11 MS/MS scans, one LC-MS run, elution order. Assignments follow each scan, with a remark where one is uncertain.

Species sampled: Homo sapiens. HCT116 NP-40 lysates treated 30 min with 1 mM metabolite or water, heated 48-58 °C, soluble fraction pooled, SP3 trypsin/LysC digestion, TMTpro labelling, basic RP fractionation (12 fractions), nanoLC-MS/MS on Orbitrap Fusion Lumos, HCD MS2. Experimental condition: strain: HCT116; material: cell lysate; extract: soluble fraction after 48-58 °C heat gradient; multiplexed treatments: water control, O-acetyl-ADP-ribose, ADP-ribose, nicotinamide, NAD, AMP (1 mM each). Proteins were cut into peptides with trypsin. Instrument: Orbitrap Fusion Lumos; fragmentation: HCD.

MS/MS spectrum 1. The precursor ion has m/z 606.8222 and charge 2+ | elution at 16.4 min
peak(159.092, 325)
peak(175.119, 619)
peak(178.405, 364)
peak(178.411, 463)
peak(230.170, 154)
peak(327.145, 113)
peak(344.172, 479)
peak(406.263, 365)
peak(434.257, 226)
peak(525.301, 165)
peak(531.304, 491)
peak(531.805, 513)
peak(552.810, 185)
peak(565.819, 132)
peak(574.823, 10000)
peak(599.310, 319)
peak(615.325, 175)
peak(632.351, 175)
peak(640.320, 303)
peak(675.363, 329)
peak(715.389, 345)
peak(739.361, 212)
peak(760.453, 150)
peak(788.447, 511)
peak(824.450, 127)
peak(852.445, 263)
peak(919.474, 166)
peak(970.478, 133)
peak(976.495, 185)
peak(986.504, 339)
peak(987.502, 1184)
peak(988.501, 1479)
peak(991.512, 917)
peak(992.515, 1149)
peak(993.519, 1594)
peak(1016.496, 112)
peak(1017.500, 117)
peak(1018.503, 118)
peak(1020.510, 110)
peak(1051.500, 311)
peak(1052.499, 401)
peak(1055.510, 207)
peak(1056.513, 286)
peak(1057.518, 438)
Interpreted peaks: 159.092: imm(W), 175.119: y1, 344.172: y2-NH3, 406.263: a1, 434.257: b1, 531.304: y4, 574.823: prec-CH4SO(2+), 615.325: y5-NH3, 632.351: y5, 675.363: b4-CH4SO, 715.389: y6-CH4SO, 739.361: b4, 788.447: b5-CH4SO, 824.450: a5, 852.445: b5, 1020.510: b6-H2O
Proposed peptides:
1. [TMTpro]-EM[Oxidation]TGIWR - 80%
2. [TMTpro]-EM[Oxidation]TGLWR - 10%
Leucine and isoleucine cannot be told apart here.

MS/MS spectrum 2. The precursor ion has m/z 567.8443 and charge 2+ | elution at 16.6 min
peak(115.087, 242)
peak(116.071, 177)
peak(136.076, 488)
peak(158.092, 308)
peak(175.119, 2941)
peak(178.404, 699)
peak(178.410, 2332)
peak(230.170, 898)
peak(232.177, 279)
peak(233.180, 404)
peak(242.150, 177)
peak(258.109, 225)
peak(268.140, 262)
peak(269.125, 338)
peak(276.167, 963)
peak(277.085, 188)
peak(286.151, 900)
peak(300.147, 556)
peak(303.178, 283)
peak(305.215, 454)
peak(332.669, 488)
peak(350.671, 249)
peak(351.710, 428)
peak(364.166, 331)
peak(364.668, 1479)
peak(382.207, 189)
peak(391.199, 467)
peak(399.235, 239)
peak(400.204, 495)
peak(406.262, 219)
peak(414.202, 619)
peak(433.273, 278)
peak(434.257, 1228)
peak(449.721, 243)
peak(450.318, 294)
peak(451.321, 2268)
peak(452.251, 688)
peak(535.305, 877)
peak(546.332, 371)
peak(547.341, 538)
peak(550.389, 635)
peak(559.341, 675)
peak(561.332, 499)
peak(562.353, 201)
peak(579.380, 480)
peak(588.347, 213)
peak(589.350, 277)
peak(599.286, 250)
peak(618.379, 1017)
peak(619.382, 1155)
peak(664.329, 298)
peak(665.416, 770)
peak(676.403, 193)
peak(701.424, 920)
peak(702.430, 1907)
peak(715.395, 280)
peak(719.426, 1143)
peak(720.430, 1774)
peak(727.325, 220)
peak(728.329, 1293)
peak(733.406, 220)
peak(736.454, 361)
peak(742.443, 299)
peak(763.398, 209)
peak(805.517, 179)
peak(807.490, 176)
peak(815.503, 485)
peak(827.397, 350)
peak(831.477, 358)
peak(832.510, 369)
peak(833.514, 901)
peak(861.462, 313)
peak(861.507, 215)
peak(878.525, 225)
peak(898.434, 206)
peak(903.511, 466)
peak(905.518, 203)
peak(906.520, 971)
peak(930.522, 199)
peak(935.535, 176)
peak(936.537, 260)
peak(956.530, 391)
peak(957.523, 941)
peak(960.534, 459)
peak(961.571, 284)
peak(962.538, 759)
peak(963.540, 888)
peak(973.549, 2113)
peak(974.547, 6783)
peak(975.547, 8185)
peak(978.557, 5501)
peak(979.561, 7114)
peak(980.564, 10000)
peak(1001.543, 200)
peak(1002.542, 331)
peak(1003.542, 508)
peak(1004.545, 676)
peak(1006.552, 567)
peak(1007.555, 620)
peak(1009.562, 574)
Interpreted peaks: 158.092: y1-NH3, 175.119: y1, 286.151: y2-NH3, 303.178: y2, 305.215: intact tag, 399.235: y3-NH3, 406.262: a1, 434.257: b1, 547.341: b2, 588.347: y5, 618.379: b3, 701.424: y6, 719.426: b4, 832.510: b5
Proposed peptides:
1. [TMTpro]-ELATLQR - 90%

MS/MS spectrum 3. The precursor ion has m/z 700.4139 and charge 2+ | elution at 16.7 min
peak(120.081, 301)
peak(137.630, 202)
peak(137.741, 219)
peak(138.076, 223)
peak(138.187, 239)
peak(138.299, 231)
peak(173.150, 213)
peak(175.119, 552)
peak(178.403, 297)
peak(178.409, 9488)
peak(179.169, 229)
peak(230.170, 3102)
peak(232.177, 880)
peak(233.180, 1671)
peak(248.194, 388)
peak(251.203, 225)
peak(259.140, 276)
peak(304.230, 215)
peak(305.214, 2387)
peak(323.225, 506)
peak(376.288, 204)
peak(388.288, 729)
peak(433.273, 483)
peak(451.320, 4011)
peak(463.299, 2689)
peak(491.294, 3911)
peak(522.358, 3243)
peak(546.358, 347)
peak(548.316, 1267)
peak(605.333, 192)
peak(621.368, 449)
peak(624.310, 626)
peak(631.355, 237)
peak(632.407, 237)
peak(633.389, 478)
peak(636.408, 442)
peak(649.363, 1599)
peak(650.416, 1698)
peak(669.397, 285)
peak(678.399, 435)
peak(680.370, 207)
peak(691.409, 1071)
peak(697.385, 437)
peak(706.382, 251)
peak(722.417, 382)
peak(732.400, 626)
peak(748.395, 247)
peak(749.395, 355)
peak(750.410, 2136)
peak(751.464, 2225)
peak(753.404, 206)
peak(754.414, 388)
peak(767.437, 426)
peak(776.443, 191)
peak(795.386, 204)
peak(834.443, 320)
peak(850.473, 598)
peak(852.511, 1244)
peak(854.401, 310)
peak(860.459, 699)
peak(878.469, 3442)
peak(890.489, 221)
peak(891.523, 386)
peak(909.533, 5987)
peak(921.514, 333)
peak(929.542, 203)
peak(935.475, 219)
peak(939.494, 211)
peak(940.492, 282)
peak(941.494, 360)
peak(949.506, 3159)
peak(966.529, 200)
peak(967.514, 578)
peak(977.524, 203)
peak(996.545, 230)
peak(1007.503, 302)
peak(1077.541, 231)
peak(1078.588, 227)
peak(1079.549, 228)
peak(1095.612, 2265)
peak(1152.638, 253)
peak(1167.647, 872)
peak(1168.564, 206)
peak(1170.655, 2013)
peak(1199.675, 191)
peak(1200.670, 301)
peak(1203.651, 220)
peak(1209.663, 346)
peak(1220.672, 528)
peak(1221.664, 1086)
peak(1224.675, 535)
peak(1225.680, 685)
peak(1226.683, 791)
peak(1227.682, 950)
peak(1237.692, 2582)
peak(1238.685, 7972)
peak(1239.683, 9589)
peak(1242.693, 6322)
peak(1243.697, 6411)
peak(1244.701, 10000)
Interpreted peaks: 305.214: intact tag, 451.320: y1, 463.299: a1, 491.294: b1, 522.358: y2, 548.316: b2, 621.368: a3, 631.355: b3-H2O, 632.407: y3-H2O, 633.389: y3-NH3, 649.363: b3, 650.416: y3, 691.409: prec-H2O(2+), 722.417: a4, 732.400: b4-H2O, 750.410: b4, 751.464: y4, 850.473: a5, 852.511: y5, 860.459: b5-H2O, 878.469: b5, 891.523: y6-H2O, 909.533: y6, 921.514: a6, 949.506: b6
Proposed peptides:
1. [TMTpro]-WGTTQAK[TMTpro] - 99%

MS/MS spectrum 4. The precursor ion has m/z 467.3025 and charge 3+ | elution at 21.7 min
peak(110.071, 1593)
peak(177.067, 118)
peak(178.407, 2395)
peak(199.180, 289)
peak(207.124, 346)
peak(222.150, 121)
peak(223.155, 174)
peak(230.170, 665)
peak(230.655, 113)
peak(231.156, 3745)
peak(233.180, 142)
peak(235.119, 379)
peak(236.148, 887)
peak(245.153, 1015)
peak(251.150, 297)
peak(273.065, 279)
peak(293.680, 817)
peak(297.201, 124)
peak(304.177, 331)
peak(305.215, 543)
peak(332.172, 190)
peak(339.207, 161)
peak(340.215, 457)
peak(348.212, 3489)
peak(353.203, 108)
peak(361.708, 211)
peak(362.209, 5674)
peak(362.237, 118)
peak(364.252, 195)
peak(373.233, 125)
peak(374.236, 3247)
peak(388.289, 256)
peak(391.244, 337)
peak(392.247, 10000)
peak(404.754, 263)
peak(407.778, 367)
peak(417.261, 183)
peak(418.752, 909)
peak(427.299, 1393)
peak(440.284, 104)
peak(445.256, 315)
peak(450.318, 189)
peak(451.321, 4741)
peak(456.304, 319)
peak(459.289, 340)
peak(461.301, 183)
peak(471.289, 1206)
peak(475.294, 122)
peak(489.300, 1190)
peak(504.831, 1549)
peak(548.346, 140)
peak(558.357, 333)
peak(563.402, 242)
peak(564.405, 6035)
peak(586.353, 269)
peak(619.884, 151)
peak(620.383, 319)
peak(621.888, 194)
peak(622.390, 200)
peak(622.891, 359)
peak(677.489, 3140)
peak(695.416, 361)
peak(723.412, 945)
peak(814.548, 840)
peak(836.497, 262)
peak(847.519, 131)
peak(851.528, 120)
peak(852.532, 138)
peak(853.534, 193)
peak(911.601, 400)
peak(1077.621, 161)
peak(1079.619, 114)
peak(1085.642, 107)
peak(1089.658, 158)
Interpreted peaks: 110.071: imm(H), 207.124: internal PH-CO, 223.155: internal HL-CO, 235.119: internal PH, 251.150: internal HL, 305.215: intact tag, 332.172: internal PPH, 353.203: b4-H2O(2+), 362.209: b4(2+), 364.252: a1, 392.247: b1, 407.778: y4(2+), 418.752: b5(2+), 445.256: internal PPHL, 451.321: y1, 456.304: y5(2+), 461.301: prec-H2O(3+), 471.289: b2-H2O, 475.294: b6(2+), 489.300: b2, 504.831: y6(2+), 558.357: a3, 564.405: y2, 586.353: b3, 677.489: y3, 695.416: a4, 723.412: b4, 814.548: y4, 836.497: b5, 911.601: y5
Proposed peptides:
1. [TMTpro]-SPPHLIK[TMTpro] - 99%

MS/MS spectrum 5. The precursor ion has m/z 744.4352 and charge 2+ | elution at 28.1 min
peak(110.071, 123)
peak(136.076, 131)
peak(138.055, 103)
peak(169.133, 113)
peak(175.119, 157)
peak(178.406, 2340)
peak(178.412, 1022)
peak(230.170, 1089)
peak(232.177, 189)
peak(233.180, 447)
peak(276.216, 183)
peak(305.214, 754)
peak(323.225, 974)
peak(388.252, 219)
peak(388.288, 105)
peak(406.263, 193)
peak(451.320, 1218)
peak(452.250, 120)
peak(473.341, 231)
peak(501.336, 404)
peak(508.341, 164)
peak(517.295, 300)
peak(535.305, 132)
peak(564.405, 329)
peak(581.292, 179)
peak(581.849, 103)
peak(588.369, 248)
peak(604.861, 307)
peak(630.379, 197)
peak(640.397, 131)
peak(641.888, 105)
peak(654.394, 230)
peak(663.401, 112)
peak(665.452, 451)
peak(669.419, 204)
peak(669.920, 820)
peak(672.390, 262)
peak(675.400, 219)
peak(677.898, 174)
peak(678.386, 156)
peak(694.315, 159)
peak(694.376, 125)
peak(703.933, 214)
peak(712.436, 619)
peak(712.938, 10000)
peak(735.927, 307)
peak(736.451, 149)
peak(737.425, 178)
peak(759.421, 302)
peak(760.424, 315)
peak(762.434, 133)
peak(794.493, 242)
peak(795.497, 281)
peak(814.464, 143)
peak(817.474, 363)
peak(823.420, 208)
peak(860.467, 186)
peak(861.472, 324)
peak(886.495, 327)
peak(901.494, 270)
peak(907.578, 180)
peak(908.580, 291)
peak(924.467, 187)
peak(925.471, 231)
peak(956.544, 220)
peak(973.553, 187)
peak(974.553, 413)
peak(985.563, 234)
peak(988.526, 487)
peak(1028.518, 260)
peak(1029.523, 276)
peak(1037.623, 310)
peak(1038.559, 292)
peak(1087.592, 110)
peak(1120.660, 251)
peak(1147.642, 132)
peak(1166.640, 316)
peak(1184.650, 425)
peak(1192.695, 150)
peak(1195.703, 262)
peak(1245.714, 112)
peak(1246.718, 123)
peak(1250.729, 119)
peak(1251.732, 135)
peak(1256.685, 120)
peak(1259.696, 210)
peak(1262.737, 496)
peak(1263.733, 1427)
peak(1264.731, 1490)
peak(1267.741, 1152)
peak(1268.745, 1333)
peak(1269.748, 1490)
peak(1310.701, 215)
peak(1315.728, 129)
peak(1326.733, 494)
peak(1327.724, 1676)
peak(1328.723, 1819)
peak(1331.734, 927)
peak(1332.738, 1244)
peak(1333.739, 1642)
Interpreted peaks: 305.214: intact tag, 451.320: y1, 452.250: b1, 517.295: b2-CH4SO, 564.405: y2, 581.292: b2, 630.379: b3-CH4SO, 665.452: y3, 694.376: b3, 712.436: prec-CH4SO(2+), 735.927: prec-NH3(2+), 759.421: b4-CH4SO, 794.493: y4, 823.420: b4, 860.467: b5-CH4SO, 907.578: y5, 924.467: b5, 973.553: b6-CH4SO
Proposed peptides:
1. [TMTpro]-M[Oxidation]ELETIK[TMTpro] - 90%

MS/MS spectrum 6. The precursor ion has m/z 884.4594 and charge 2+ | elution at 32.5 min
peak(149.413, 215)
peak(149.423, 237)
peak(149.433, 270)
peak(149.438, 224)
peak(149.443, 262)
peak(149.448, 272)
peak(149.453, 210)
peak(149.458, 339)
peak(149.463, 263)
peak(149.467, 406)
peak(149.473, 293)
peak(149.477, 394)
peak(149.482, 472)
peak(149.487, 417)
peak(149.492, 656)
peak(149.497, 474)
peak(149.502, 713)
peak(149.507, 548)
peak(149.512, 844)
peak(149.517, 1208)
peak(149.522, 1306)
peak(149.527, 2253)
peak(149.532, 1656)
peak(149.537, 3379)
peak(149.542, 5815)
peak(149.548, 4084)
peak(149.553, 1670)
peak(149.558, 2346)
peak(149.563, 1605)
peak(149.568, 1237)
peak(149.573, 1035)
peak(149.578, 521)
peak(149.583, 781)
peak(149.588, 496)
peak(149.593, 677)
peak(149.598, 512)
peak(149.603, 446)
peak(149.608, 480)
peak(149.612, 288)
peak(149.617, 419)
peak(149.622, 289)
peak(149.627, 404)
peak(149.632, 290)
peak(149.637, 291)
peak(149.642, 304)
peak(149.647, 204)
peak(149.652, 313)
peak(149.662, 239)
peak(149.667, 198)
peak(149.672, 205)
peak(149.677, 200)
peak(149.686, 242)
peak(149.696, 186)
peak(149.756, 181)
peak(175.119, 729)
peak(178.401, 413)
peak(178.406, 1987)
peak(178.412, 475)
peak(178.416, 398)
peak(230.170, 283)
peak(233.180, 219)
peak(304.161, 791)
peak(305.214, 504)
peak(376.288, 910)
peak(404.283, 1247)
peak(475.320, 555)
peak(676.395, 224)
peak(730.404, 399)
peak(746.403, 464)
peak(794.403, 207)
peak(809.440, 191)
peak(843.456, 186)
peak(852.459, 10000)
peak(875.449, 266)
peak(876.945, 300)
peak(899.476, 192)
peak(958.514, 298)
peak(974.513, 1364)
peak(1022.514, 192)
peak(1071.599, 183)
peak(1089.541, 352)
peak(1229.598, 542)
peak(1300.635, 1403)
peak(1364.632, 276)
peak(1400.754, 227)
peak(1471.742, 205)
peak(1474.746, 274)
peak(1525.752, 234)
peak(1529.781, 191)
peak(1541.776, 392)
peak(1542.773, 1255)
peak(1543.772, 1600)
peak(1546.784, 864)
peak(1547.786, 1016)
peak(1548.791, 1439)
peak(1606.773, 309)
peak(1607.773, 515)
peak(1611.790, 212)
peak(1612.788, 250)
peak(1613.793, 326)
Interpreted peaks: 175.119: y1, 304.161: y2, 305.214: intact tag, 376.288: a1, 404.283: b1, 475.320: b2, 730.404: b5-CH4SO, 746.403: y6, 794.403: b5, 852.459: prec-CH4SO(2+), 875.449: y7, 958.514: b7-CH4SO, 974.513: y8, 1022.514: b7, 1071.599: b8-CH4SO, 1089.541: y9, 1229.598: y11-CH4SO, 1300.635: y12-CH4SO, 1364.632: y12, 1400.754: b11-CH4SO
Proposed peptides:
1. [TMTpro]-VAGM[Oxidation]DVELTVEER - 90%

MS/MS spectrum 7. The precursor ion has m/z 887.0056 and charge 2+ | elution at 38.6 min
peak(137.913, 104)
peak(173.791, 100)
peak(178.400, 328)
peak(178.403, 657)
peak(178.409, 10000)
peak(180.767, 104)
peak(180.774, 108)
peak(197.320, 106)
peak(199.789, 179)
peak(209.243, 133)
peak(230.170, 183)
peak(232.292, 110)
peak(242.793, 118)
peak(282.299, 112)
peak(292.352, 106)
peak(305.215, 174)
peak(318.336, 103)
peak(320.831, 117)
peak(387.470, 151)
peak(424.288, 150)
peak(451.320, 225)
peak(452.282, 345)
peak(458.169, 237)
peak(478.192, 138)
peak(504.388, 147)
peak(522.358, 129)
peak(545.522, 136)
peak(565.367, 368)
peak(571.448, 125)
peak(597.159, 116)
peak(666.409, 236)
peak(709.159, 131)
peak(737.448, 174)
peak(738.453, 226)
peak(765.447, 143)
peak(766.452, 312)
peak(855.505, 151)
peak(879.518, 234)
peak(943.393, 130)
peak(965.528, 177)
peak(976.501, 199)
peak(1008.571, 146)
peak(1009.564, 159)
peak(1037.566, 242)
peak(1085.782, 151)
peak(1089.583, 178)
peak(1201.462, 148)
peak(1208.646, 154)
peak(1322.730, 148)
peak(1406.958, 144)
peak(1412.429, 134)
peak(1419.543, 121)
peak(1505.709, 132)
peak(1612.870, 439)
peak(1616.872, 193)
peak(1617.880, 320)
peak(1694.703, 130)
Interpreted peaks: 305.215: intact tag, 424.288: a1, 451.320: y1, 452.282: b1, 522.358: y2, 565.367: b2, 666.409: y4, 737.448: y5, 765.447: b4, 879.518: y7, 965.528: b6, 1008.571: y8, 1089.583: b8-H2O, 1208.646: y10
Proposed peptides:
1. [TMTpro]-FIAEEAAASGAK[TMTpro] - 90%

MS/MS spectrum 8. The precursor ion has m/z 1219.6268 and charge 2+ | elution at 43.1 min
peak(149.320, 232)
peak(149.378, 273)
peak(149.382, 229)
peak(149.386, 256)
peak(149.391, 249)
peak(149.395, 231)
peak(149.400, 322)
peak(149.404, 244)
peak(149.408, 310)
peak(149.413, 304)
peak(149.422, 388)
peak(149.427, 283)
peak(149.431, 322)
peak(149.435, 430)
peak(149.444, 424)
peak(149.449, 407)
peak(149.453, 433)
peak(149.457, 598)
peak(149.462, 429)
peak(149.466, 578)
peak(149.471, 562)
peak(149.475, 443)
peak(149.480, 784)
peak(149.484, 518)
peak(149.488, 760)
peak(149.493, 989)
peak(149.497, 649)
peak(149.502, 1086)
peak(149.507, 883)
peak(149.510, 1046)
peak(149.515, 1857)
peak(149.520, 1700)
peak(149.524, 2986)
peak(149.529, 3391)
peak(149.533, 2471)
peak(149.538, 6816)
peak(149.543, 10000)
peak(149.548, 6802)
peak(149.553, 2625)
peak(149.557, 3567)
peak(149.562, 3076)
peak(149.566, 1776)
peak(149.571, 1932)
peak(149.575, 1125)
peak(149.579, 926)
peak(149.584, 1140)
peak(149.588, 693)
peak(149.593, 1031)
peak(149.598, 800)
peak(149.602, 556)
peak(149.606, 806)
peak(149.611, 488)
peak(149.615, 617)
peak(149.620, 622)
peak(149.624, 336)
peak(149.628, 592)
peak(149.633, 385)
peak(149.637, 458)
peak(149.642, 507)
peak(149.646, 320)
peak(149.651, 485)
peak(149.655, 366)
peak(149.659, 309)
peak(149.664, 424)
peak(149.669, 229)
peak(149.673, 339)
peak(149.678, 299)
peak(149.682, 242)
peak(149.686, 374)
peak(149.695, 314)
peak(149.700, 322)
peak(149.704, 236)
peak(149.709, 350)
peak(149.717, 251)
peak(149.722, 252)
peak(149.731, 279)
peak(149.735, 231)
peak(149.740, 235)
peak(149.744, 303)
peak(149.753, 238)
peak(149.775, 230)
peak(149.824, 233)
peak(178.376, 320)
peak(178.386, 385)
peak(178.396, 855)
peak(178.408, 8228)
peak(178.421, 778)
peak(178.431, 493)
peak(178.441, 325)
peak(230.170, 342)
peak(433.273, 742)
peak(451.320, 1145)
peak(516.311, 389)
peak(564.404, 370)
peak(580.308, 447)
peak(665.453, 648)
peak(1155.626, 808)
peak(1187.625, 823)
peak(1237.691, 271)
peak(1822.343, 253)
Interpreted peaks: 433.273: b1, 451.320: y1, 516.311: b2-CH4SO, 564.404: y2, 580.308: b2, 665.453: y3, 1187.625: prec-CH4SO(2+), 1237.691: y8
Proposed peptides:
1. [TMTpro]-QM[Oxidation]PFTEM[Oxidation]SEENITIK[TMTpro] - 90%

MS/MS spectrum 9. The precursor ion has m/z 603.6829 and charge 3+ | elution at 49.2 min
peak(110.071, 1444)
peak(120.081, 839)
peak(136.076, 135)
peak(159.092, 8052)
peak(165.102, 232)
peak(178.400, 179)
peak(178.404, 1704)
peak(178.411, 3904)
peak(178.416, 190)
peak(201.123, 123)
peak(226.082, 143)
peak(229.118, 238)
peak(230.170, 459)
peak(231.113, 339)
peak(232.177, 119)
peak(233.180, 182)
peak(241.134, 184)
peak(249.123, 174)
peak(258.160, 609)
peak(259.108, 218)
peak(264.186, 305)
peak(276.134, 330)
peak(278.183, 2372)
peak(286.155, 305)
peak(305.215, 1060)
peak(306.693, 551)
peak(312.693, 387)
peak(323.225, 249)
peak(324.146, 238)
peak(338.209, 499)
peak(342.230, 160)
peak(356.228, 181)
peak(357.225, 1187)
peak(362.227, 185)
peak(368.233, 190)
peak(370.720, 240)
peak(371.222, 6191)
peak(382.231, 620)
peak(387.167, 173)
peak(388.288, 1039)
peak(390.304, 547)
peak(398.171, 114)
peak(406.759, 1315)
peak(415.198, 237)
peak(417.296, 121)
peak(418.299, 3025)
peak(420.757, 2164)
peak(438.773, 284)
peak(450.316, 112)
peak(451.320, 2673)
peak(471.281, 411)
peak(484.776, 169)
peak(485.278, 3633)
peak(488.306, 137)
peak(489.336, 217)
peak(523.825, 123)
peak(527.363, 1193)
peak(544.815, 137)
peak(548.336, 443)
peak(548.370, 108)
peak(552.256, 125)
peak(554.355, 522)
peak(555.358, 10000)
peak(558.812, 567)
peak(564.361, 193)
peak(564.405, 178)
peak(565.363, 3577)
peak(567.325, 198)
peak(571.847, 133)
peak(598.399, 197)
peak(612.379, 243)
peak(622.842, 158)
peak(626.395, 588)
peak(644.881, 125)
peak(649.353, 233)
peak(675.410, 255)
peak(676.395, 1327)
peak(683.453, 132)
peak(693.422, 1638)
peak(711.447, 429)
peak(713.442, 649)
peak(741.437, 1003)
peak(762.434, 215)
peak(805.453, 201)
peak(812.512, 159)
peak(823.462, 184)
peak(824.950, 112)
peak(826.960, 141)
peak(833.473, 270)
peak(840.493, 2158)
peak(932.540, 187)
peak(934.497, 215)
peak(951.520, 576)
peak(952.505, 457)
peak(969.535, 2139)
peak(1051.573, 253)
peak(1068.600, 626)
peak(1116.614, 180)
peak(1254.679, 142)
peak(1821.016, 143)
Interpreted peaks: 110.071: imm(H), 120.081: imm(F), 159.092: imm(W), 201.123: internal VE-CO, 229.118: internal VE, 258.160: internal WV-CO, 276.134: internal FQ, 278.183: b2(2+), 286.155: internal WV, 305.215: intact tag, 324.146: internal HW, 371.222: b3(2+), 390.304: a1, 415.198: internal WVE, 418.299: b1, 420.757: b4(2+), 451.320: y1, 485.278: b5(2+), 527.363: a2, 548.336: y2-NH3, 552.256: internal HWVE, 555.358: b2, 558.812: b6(2+), 565.363: y2, 622.842: b7(2+), 675.410: y3-H2O, 676.395: y3-NH3, 693.422: y3, 713.442: a3, 741.437: b3, 823.462: y4-NH3, 952.505: y5-NH3, 1051.573: y6-NH3, 1068.600: y6, 1116.614: b6, 1254.679: y7
Proposed peptides:
1. [TMTpro]-LHWVEFQNK[TMTpro] - 99%

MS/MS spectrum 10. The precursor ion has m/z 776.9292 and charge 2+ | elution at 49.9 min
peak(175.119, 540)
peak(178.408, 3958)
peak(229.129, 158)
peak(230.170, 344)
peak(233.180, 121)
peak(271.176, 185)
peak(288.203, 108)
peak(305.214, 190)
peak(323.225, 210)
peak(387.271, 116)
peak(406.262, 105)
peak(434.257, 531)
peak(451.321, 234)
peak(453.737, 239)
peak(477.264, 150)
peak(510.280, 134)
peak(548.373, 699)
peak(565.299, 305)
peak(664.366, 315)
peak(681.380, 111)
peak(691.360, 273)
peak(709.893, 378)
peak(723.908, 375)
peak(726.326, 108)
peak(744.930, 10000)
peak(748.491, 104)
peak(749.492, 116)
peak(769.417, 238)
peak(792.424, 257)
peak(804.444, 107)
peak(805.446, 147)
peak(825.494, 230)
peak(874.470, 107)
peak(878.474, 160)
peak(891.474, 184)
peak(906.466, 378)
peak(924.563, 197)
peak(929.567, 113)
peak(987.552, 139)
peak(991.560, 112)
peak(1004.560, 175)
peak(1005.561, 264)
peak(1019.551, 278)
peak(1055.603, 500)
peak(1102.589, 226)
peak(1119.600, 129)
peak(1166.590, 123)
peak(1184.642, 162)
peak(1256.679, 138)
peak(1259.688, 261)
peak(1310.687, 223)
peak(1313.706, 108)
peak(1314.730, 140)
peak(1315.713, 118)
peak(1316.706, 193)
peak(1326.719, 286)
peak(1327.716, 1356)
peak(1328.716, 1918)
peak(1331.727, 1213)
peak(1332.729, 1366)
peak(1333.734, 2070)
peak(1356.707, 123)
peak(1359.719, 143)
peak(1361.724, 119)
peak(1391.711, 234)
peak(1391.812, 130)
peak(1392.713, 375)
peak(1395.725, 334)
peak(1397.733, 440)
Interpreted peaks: 175.119: y1, 271.176: y2-NH3, 288.203: y2, 305.214: intact tag, 387.271: y3, 406.262: a1, 434.257: b1, 565.299: b2, 664.366: b3, 744.930: prec-CH4SO(2+), 792.424: b4, 825.494: y7-CH4SO, 878.474: a5, 906.466: b5, 924.563: y8-CH4SO, 991.560: a6, 1019.551: b6, 1055.603: y9-CH4SO, 1102.589: b7-CH4SO, 1119.600: y9, 1166.590: b7, 1361.724: b9-NH3
Proposed peptides:
1. [TMTpro]-EMVQNLM[Oxidation]VLR - 90%

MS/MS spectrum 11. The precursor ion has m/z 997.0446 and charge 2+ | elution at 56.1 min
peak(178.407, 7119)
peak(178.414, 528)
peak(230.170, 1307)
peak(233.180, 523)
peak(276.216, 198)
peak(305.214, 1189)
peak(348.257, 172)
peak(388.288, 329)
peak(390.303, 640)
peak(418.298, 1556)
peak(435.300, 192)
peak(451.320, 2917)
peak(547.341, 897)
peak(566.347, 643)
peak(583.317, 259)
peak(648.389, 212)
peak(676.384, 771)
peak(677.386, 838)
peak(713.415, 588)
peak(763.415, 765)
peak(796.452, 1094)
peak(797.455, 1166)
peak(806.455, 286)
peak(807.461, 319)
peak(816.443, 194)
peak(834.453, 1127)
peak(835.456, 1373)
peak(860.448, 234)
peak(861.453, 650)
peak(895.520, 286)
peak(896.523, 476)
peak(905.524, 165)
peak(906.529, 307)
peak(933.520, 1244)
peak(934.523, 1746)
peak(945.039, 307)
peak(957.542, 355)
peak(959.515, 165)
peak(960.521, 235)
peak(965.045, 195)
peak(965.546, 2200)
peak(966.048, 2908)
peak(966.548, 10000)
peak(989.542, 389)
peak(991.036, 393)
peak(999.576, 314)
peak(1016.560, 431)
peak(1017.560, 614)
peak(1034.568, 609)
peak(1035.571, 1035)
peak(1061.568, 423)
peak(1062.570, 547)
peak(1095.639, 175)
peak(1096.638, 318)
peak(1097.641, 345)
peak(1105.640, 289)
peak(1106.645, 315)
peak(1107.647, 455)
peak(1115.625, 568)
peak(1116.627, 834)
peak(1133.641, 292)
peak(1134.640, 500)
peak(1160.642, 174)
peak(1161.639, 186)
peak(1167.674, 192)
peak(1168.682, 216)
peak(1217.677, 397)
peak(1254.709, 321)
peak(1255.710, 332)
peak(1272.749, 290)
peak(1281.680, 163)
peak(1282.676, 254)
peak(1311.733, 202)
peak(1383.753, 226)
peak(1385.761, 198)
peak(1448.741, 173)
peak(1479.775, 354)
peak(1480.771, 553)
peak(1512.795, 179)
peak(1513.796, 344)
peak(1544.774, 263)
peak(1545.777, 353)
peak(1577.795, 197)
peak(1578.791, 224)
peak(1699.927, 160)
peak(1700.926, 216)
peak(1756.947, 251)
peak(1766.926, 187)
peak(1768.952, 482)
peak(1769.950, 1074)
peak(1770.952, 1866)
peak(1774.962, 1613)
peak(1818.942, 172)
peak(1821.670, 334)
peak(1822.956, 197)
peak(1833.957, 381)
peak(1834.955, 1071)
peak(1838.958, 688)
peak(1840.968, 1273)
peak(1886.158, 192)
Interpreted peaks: 305.214: intact tag, 390.303: a1, 418.298: b1, 451.320: y1, 547.341: b2, 566.347: y2, 648.389: a3, 676.384: b3, 713.415: y3, 763.415: b4, 796.452: y4-CH4SO, 806.455: a5, 816.443: b5-H2O, 834.453: b5, 860.448: y4, 895.520: y5-CH4SO, 905.524: a6, 933.520: b6, 959.515: y5, 965.045: prec-CH4SO(2+), 1016.560: b7-H2O, 1034.568: b7, 1095.639: y7-CH4SO, 1105.640: a8, 1106.645: a8 13C, 1115.625: b8-H2O, 1133.641: b8
Proposed peptides:
1. [TMTpro]-LEESAVTVM[Oxidation]FDK[TMTpro] - 99%